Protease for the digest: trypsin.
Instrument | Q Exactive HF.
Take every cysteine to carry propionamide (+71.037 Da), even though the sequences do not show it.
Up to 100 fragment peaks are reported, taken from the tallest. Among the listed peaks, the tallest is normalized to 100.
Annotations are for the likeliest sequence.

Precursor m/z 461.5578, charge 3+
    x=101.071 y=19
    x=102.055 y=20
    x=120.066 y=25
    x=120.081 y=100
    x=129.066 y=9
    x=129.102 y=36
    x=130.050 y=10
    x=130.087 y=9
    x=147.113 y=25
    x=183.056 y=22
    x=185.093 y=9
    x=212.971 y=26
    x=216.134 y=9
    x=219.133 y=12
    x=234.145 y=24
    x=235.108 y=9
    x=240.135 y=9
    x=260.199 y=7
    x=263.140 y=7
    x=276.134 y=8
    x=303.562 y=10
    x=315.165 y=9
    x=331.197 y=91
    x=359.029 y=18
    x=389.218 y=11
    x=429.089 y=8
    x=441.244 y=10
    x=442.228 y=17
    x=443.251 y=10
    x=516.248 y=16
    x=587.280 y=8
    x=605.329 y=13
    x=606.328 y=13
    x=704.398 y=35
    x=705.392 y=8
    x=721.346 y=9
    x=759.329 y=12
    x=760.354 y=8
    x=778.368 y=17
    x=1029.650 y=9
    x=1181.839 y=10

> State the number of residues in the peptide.
Its length is 12 residues.

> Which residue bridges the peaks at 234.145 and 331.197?
gap=97.052; residue=proline (P); residue mass=97.053

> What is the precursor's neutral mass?
1381.652 Da; that is (m/z − 1.00728) times 3.

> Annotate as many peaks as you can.
y1+ +K (147.113), y2+ +S (234.145), y3+ +P (331.197), y5+ +FQ (606.328), y6+ +D (721.346), y7+ +G (778.368), y1-H2O+ (129.102), y1-NH3+ (130.087), y2-H2O+ (216.134), y4-H2O+ (441.244), y4-NH3+ (442.228), y7-H2O+ (760.354), b2-H2O+ (240.135), b4-H2O+ (516.248), b5-H2O+ (587.280), b7-H2O+ (759.329), a1+ (102.055), int. AG (129.066), int. PS (185.093), int. FQ (276.134), Q immonium (101.071), F immonium (120.081)

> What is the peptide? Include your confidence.
EKFEAGDFQPSK
Reliability: almost certain, 99%

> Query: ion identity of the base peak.
The ion F immonium accounts for m/z 120.081: the immonium ion of phenylalanine.

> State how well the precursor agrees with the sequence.
Computed m/z 461.5577, giving +0.1 ppm error.

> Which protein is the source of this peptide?
Cytochrome c oxidase assembly factor 6 homolog (COA6, Q2M2S5), residues 63 to 74.